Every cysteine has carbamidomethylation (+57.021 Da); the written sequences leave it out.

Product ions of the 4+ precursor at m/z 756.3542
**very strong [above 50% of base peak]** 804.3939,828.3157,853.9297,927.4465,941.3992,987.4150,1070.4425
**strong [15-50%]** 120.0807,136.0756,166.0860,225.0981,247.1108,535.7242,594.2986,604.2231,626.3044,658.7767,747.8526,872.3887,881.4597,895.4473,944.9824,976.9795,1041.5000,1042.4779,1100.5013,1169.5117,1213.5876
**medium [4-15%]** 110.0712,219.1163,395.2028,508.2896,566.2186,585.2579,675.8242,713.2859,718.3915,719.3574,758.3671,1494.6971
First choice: SHPDEFDLEVM(+15.99)VLGSHLIDDYGNTFR, confident
Molecular formula: C133H196N34O45S | Calculated mass: 3021.3815 Da | Mass error: +2.1 ppm | Explained intensity: 90% | Cleavages seen: 16 of 25 | Measured neutral mass: 3021.388 Da
Marked peaks:
ion	m/z
y5	594.2986
y7	872.3887
y8	987.4150
y9	1100.5013
y10	1213.5876
y11²⁺	675.8242
y13	1494.6971
y13²⁺	747.8526
y14²⁺	804.3939
y15²⁺	853.9297
y16²⁺	927.4465
y17²⁺	976.9795
y18²⁺	1041.5000
b2	225.0981
b5	566.2186
b6	713.2859
b7	828.3157
b8	941.3992
b9	1070.4425
b9²⁺	535.7242
b10	1169.5117
b10²⁺	585.2579
b11²⁺	658.7767
y16-CH4SO²⁺	895.4473
y17-CH4SO²⁺	944.9824
int. VM(+15.99)-CO	219.1163
int. VM(+15.99)	247.1108
int. LGSH	395.2028
int. PDEFD	604.2231
imm H	110.0712
imm F	120.0807
imm Y	136.0756

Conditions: Derived from Scophthalmus maximus. Conditions of this sample: material: liver lipid droplets; time: 48 hours post-injection; treatment: PBS injection (control). Proteolysis: trypsin. The instrument in this experiment was Q Exactive HF; ions were fragmented by HCD.